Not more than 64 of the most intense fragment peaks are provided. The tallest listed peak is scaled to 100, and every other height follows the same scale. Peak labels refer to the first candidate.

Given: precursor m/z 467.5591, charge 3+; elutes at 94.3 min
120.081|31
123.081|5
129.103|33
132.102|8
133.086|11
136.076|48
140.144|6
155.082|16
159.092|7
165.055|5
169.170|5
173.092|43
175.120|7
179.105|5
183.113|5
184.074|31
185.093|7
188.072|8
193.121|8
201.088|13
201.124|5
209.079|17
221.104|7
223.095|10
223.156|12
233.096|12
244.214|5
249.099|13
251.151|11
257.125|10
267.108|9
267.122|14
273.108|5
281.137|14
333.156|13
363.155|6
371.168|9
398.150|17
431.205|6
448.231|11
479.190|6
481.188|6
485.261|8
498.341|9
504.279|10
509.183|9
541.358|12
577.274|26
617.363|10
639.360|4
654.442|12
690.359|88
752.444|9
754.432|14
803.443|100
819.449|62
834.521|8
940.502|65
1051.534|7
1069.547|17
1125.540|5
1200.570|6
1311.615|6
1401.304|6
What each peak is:
448.231	y3
577.274	y4
690.359	y5
803.443	y6
940.502	y7
1069.547	y8
201.088	b2
431.205	y3-NH3
1051.534	y8-H2O
1311.615	y10-H2O
173.092	a2
398.150	internal-MEH
159.092	W immonium
Potential peptides:
1. AEMEHLLERSW [high, 99%]
Mods: none
Theoretical neutral mass: 1399.6554 Da
Mass error: +0.0 ppm
Bonds covered: 7 of 10
Organism: Homo sapiens
Order taken from the database: A1-E2, R9-W11

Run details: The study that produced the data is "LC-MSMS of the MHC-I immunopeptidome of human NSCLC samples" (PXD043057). This one is from Homo sapiens. Enzyme: none (no digestion step). Instrument: orbitrap.